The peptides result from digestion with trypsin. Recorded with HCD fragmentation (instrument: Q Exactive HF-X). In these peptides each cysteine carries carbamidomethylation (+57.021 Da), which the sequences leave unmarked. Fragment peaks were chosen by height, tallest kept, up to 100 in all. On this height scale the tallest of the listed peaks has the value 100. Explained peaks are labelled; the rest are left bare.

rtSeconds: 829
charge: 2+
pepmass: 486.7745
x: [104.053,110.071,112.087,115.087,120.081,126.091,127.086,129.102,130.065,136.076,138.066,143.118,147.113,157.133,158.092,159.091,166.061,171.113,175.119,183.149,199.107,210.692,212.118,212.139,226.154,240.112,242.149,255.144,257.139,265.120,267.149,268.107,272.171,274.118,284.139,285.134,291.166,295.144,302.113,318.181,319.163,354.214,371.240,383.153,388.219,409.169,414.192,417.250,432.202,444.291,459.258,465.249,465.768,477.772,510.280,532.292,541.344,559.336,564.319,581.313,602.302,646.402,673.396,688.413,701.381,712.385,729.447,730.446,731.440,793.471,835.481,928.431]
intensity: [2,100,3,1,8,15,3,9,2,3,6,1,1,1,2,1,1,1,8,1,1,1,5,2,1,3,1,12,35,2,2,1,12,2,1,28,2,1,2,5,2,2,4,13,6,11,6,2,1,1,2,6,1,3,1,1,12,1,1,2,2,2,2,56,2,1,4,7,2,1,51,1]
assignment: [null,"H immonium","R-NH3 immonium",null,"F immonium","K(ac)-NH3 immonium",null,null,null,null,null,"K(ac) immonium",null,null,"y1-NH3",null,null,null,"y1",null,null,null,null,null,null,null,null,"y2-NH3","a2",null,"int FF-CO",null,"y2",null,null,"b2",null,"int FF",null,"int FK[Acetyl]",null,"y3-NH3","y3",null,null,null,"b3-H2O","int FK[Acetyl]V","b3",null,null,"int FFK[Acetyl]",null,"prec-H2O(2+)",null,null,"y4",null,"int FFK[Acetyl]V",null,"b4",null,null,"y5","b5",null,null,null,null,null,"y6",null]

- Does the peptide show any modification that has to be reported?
  Yes, it has acetylation on K4.

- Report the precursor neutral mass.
  Taking the proton mass 1.00728 off the m/z and then multiplying by 2 gives 971.534 Da.

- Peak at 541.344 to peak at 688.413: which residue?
  The interval measures 147.069 and matches phenylalanine (F), residue mass 147.068.

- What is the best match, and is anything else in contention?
  HFFK[Acetyl]VPR
Match probability: 99%